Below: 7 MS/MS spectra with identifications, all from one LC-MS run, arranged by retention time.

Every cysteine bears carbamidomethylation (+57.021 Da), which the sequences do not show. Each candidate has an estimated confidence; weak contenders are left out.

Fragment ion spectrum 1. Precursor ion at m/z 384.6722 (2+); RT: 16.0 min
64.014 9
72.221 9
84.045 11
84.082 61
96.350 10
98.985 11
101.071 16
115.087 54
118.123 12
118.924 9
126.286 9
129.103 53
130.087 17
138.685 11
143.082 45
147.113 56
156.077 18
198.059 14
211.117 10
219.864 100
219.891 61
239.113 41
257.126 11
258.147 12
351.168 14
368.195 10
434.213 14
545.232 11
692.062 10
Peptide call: AAQM(ox)GM(ox)K
Est. probability: 95%
Alternatives: none
Elemental formula: C29H53N9O11S2 | Theoretical neutral mass: 767.3306 Da | Stretches of unproven order: Q3-M4, G5-M6
Peak identities:
64.014 9 none
72.221 9 none
84.045 11 imm(Q-NH3)
84.082 61 imm(K-NH3)
96.350 10 none
98.985 11 none
101.071 16 imm(Q)
115.087 54 a2
118.123 12 none
118.924 9 none
126.286 9 none
129.103 53 y1-H2O
130.087 17 y1-NH3
138.685 11 none
143.082 45 b2
147.113 56 y1
156.077 18 none
198.059 14 none
211.117 10 none
219.864 100 none
219.891 61 none
239.113 41 none
257.126 11 none
258.147 12 none
351.168 14 y3
368.195 10 none
434.213 14 none
545.232 11 none
692.062 10 none

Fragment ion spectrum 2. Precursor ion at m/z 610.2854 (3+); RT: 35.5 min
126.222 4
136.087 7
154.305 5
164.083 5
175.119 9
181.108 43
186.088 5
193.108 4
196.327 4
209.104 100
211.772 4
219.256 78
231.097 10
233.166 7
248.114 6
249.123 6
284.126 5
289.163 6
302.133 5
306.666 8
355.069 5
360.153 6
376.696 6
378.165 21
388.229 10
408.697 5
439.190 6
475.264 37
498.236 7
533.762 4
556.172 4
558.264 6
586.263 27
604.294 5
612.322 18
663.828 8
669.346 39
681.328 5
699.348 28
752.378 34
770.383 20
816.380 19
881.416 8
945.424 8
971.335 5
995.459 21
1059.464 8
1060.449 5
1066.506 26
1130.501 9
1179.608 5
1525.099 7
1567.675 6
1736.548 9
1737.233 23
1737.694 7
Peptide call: HATEFLANEM(ox)GHSVNR
Est. probability: 99%
Alternatives: none
Elemental formula: C76H117N25O26S | Theoretical neutral mass: 1827.8322 Da | Stretches of unproven order: H1-A2, T3-E4
Peak identities:
126.222 4 none
136.087 7 none
154.305 5 none
164.083 5 none
175.119 9 y1
181.108 43 a2
186.088 5 internal AN
193.108 4 none
196.327 4 none
209.104 100 b2
211.772 4 none
219.256 78 none
231.097 10 internal TE
233.166 7 none
248.114 6 none
249.123 6 none
284.126 5 internal ATE-H2O
289.163 6 y2
302.133 5 internal ATE
306.666 8 y5++
355.069 5 none
360.153 6 internal TEF-H2O
376.696 6 y7-CH4SO++
378.165 21 internal TEF
388.229 10 y3
408.697 5 y7++
439.190 6 b4
475.264 37 y4
498.236 7 b9-H2O++
533.762 4 none
556.172 4 none
558.264 6 a5
586.263 27 b5
604.294 5 none
612.322 18 y5
663.828 8 none
669.346 39 y6
681.328 5 none
699.348 28 b6
752.378 34 b7-H2O
770.383 20 b7
816.380 19 y7
881.416 8 none
945.424 8 y8
971.335 5 none
995.459 21 b9-H2O
1059.464 8 y9
1060.449 5 none
1066.506 26 y10-CH4SO
1130.501 9 y10
1179.608 5 none
1525.099 7 none
1567.675 6 none
1736.548 9 none
1737.233 23 none
1737.694 7 none

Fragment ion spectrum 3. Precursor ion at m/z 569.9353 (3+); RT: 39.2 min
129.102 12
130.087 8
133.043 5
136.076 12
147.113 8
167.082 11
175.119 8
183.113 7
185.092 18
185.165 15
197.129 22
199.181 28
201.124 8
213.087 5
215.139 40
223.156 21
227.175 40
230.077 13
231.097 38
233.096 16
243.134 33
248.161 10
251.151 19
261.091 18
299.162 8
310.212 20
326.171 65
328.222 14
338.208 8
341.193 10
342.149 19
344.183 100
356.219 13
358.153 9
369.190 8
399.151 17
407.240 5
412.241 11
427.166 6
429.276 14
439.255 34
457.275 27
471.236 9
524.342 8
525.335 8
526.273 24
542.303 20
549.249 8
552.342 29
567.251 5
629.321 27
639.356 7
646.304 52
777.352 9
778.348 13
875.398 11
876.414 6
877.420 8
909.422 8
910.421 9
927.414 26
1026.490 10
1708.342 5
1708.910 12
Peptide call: DNLHSLNDCINAHGK
Est. probability: 90%
Alternatives: none
Elemental formula: C69H110N24O25S | Theoretical neutral mass: 1706.7795 Da | Stretches of unproven order: D1-N2, L3-S5, L6-C9, N11-A12, H13-G14
Peak identities:
129.102 12 y1-H2O
130.087 8 y1-NH3
133.043 5 imm(C(cam))
136.076 12 none
147.113 8 y1
167.082 11 none
175.119 8 none
183.113 7 none
185.092 18 none
185.165 15 none
197.129 22 none
199.181 28 none
201.124 8 none
213.087 5 none
215.139 40 none
223.156 21 none
227.175 40 none
230.077 13 b2
231.097 38 none
233.096 16 none
243.134 33 none
248.161 10 none
251.151 19 none
261.091 18 none
299.162 8 none
310.212 20 none
326.171 65 none
328.222 14 none
338.208 8 none
341.193 10 y3
342.149 19 none
344.183 100 none
356.219 13 none
358.153 9 none
369.190 8 none
399.151 17 none
407.240 5 none
412.241 11 none
427.166 6 none
429.276 14 none
439.255 34 none
457.275 27 none
471.236 9 none
524.342 8 none
525.335 8 none
526.273 24 y5
542.303 20 none
549.249 8 none
552.342 29 none
567.251 5 b5
629.321 27 none
639.356 7 y6
646.304 52 none
777.352 9 b7-NH3
778.348 13 none
875.398 11 none
876.414 6 none
877.420 8 none
909.422 8 none
910.421 9 none
927.414 26 none
1026.490 10 none
1708.342 5 none
1708.910 12 none

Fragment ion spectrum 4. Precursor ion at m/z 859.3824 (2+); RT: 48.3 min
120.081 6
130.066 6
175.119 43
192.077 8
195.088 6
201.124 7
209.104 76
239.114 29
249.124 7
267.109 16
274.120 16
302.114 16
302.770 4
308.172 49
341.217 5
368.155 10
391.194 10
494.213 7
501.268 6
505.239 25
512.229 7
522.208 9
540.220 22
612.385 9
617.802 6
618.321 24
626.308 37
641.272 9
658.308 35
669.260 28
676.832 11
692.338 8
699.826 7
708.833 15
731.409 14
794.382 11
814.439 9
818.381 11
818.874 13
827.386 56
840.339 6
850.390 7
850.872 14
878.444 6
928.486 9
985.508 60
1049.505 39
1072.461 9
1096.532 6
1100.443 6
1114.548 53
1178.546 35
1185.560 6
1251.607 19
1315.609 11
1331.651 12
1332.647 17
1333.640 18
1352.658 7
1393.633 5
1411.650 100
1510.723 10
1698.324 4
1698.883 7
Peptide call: DWTHEGNM(ox)IINTDR
Est. probability: 99%
Alternatives: none
Elemental formula: C71H108N22O26S | Theoretical neutral mass: 1716.7526 Da | Stretches of unproven order: D1-W2, G6-N7, T12-D13
Peak identities:
120.081 6 none
130.066 6 none
175.119 43 y1
192.077 8 none
195.088 6 none
201.124 7 none
209.104 76 none
239.114 29 none
249.124 7 none
267.109 16 none
274.120 16 a2
302.114 16 b2
302.770 4 none
308.172 49 none
341.217 5 internal IIN
368.155 10 internal THE
391.194 10 y3
494.213 7 none
501.268 6 none
505.239 25 y4
512.229 7 a4
522.208 9 b4-H2O
540.220 22 b4
612.385 9 none
617.802 6 none
618.321 24 y5
626.308 37 y11-CH4SO++
641.272 9 a5
658.308 35 y11++
669.260 28 b5
676.832 11 y12-CH4SO++
692.338 8 none
699.826 7 y12-H2O++
708.833 15 y12++
731.409 14 y6
794.382 11 none
814.439 9 y7-CH4SO
818.381 11 none
818.874 13 none
827.386 56 p-CH4SO++
840.339 6 b7
850.390 7 p-H2O++
850.872 14 p-NH3++
878.444 6 y7
928.486 9 y8-CH4SO
985.508 60 y9-CH4SO
1049.505 39 y9
1072.461 9 none
1096.532 6 none
1100.443 6 b9
1114.548 53 y10-CH4SO
1178.546 35 y10
1185.560 6 none
1251.607 19 y11-CH4SO
1315.609 11 y11
1331.651 12 none
1332.647 17 none
1333.640 18 none
1352.658 7 y12-CH4SO
1393.633 5 none
1411.650 100 none
1510.723 10 none
1698.324 4 none
1698.883 7 none

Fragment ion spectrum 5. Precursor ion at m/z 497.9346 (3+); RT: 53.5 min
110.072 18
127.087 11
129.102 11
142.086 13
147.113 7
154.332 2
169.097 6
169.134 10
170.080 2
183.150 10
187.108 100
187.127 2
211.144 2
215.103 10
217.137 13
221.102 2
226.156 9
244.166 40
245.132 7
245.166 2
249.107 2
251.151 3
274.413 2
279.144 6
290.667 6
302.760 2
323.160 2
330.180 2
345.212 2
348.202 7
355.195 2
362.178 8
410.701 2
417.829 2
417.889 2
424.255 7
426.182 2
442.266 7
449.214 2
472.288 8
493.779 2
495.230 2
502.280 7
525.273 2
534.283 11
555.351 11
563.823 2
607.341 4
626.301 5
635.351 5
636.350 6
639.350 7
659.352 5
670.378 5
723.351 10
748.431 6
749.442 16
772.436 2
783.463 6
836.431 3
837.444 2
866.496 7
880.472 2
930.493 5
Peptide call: DVPIHM(ox)IDLPTPK
Est. probability: 99%
Alternatives: none
Elemental formula: C67H110N16O20S | Theoretical neutral mass: 1490.7803 Da | Stretches of unproven order: D1-V2, P3-I4
Peak identities:
110.072 18 imm(H)
127.087 11 none
129.102 11 y1-H2O
142.086 13 none
147.113 7 y1
154.332 2 none
169.097 6 none
169.134 10 none
170.080 2 none
183.150 10 internal PI-CO
187.108 100 a2
187.127 2 none
211.144 2 internal PI
215.103 10 b2
217.137 13 none
221.102 2 none
226.156 9 y2-H2O
244.166 40 y2
245.132 7 none
245.166 2 none
249.107 2 none
251.151 3 internal IH
274.413 2 none
279.144 6 none
290.667 6 none
302.760 2 none
323.160 2 none
330.180 2 none
345.212 2 y3
348.202 7 internal PIH
355.195 2 none
362.178 8 none
410.701 2 none
417.829 2 none
417.889 2 none
424.255 7 y4-H2O
426.182 2 none
442.266 7 y4
449.214 2 none
472.288 8 none
493.779 2 none
495.230 2 none
502.280 7 y9-CH4SO++
525.273 2 y9-H2O++
534.283 11 y9++
555.351 11 y5
563.823 2 none
607.341 4 none
626.301 5 none
635.351 5 none
636.350 6 none
639.350 7 y11++
659.352 5 none
670.378 5 y6
723.351 10 internal PIHM(ox)ID
748.431 6 none
749.442 16 none
772.436 2 none
783.463 6 y7
836.431 3 none
837.444 2 none
866.496 7 y8-CH4SO
880.472 2 none
930.493 5 y8

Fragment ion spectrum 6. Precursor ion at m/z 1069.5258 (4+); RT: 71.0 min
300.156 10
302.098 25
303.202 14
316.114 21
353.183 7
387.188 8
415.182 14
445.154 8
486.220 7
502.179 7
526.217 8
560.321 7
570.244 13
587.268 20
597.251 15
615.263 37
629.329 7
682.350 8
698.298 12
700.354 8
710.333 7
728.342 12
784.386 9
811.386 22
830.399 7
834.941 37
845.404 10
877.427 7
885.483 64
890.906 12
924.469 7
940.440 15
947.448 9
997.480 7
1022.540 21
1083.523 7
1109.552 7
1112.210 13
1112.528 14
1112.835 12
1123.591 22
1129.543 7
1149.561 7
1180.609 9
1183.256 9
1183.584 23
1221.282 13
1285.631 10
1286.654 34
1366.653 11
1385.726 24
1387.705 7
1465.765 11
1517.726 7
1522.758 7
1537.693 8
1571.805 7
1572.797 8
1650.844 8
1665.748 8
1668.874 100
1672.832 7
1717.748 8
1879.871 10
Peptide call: AEDEGLITIEGINGGHVHIDYNCVPSVVYTHPEVAWVGK
Est. probability: 90%
Alternatives: none
Elemental formula: C191H288N50O60S | Theoretical neutral mass: 4274.0743 Da | Stretches of unproven order: A1-D3, I9-I12, N13-V17, H18-V24, S26-V27, P32-V34, A35-W36, V37-K39
Peak identities:
300.156 10 internal EGL
302.098 25 internal DEG
303.202 14 y3
316.114 21 b3
353.183 7 none
387.188 8 none
415.182 14 internal DEGL
445.154 8 b4
486.220 7 none
502.179 7 b5
526.217 8 none
560.321 7 y5
570.244 13 none
587.268 20 a6
597.251 15 b6-H2O
615.263 37 b6
629.329 7 none
682.350 8 none
698.298 12 none
700.354 8 a7
710.333 7 b7-H2O
728.342 12 b7
784.386 9 none
811.386 22 b8-H2O
830.399 7 none
834.941 37 y15++
845.404 10 none
877.427 7 none
885.483 64 y8
890.906 12 none
924.469 7 b9-H2O
940.440 15 none
947.448 9 none
997.480 7 none
1022.540 21 y9
1083.523 7 none
1109.552 7 none
1112.210 13 none
1112.528 14 none
1112.835 12 none
1123.591 22 y10
1129.543 7 none
1149.561 7 y31+++
1180.609 9 none
1183.256 9 y32+++
1183.584 23 y32+++ isotope
1221.282 13 none
1285.631 10 y22++
1286.654 34 y11
1366.653 11 none
1385.726 24 y12
1387.705 7 none
1465.765 11 none
1517.726 7 y27++
1522.758 7 none
1537.693 8 none
1571.805 7 y14
1572.797 8 y14 isotope
1650.844 8 none
1665.748 8 none
1668.874 100 y15
1672.832 7 none
1717.748 8 none
1879.871 10 none

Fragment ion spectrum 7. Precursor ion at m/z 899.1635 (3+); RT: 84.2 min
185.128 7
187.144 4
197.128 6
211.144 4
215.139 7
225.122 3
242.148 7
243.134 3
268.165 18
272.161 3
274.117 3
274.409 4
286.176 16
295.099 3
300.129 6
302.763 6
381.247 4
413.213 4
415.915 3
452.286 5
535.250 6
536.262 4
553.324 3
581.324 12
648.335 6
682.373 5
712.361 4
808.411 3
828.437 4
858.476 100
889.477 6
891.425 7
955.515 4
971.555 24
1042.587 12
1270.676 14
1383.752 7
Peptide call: ALTIATEAGLTNGVINNALPLLQEMK
Est. probability: 90%
Alternatives: none
Elemental formula: C118H203N31O38S | Theoretical neutral mass: 2694.4626 Da | Stretches of unproven order: A1-L2, I4-G9, L10-T11, N12-V14, N16-A18, P20-L21, Q23-K26
Peak identities:
185.128 7 b2
187.144 4 internal LT-CO
197.128 6 internal LT-H2O
211.144 4 internal LP
215.139 7 internal LT
225.122 3 none
242.148 7 internal LQ
243.134 3 none
268.165 18 b3-H2O
272.161 3 internal GLT
274.117 3 none
274.409 4 none
286.176 16 b3
295.099 3 none
300.129 6 internal NNA
302.763 6 none
381.247 4 b4-H2O
413.213 4 internal INNA
415.915 3 none
452.286 5 b5-H2O
535.250 6 y4
536.262 4 none
553.324 3 b6-H2O
581.324 12 internal PLLQE
648.335 6 y5
682.373 5 b7-H2O
712.361 4 none
808.411 3 none
828.437 4 b9
858.476 100 y7
889.477 6 none
891.425 7 none
955.515 4 none
971.555 24 y8
1042.587 12 b11
1270.676 14 y11
1383.752 7 y12

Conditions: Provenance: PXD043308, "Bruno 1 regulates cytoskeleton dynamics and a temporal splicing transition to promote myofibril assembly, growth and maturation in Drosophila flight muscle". The analysed material came from Drosophila melanogaster. Experimental condition: material: flight muscle. The proteins underwent trypsin digestion. Instrument: Q Exactive HF (fragmentation by HCD).